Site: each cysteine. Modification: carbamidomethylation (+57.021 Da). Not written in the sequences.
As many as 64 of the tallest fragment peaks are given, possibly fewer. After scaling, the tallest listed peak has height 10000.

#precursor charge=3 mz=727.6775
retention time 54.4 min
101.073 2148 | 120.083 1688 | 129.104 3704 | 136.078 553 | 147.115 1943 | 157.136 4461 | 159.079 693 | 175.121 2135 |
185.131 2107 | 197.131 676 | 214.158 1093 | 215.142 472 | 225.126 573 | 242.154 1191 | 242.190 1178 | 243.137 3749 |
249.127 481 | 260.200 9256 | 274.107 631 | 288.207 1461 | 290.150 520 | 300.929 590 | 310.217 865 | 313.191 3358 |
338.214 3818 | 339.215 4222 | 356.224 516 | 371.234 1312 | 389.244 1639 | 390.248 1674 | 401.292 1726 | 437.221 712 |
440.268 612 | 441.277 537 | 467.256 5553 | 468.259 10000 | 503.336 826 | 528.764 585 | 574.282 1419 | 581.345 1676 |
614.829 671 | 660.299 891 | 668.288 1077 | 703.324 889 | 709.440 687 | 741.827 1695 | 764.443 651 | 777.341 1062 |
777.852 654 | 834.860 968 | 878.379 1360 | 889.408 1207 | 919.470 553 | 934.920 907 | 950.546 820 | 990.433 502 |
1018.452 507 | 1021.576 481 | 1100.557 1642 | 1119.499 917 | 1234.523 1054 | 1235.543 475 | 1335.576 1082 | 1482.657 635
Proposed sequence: AIQLSN(deam)AFTDTEWEHFDR - 0.98
Modified residues: deamidation on N6
Formula: C97H137N25O33
Theoretical neutral mass: 2179.9811 Da
Mass error: +13.6 ppm
Explained intensity: 32%
Bonds covered: 16 of 17
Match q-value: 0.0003
Protein's organism: Carnobacterium maltaromaticum
Annotated peaks:
ion	m/z
Imm-Q	101.073
Imm-F	120.083
a2	157.136
y1	175.121
b2	185.131
internal SN(deam)A	274.107
y2	290.150
b3	313.191
y3	437.221
y4	574.282
y10^2	668.288
y5	703.324
y11^2	741.827
y12^2	777.341
y13^2	834.860
y14^2	878.379
y6	889.408
y15^2	934.920
y16-NH3^2	990.433
y7	1018.452
y8	1119.499
y9	1234.523
y10	1335.576
y11	1482.657

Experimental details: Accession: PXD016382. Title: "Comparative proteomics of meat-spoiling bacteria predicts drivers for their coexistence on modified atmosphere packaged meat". The sample: material: bacterial cells; medium: meat simulation medium; time: exponential growth phase. The proteins underwent trypsin digestion. Precursors were fragmented using HCD; instrument: Q Exactive HF-X.